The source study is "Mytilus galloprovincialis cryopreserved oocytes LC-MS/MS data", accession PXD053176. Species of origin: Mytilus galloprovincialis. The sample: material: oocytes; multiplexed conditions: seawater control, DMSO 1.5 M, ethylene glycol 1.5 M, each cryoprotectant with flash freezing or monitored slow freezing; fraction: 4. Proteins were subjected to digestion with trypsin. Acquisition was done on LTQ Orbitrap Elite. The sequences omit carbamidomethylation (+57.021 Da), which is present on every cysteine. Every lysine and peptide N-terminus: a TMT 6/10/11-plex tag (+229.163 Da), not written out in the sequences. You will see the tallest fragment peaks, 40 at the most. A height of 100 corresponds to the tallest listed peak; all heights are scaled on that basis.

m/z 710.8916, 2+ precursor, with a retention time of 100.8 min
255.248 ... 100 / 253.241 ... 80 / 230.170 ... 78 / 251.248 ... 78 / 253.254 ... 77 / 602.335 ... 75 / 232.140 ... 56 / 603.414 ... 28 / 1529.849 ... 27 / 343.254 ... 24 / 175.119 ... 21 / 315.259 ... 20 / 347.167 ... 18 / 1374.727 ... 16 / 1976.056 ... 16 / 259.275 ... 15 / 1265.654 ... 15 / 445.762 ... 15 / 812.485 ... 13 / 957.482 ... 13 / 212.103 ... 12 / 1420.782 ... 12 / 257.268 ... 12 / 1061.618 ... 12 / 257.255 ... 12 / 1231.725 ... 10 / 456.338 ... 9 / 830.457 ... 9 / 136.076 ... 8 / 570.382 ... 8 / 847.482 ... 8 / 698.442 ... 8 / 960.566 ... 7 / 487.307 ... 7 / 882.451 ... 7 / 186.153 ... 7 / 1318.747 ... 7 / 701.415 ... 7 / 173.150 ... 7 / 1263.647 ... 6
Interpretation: LLNQNYVN[Deamidated]GR (near certain)
PTMs: deamidation on N8
Theoretical neutral mass: 1419.7673 Da
Error: +0.9 ppm
Share of listed intensity explained: 29%
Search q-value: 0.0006
Taxon: Mytilus galloprovincialis
Neutral mass: 1419.769 Da
Stretches of unproven order: Y6-V7
Peak annotations:
* 230.17 = cleaved tag
* 232.14 = y2
* 343.25 = b1
* 175.12 = y1
* 315.26 = a1
* 347.17 = y3
* 812.49 = b5
* 1420.78 = precursor
* 456.34 = b2
* 136.08 = imm Y
* 570.38 = b3
* 698.44 = b4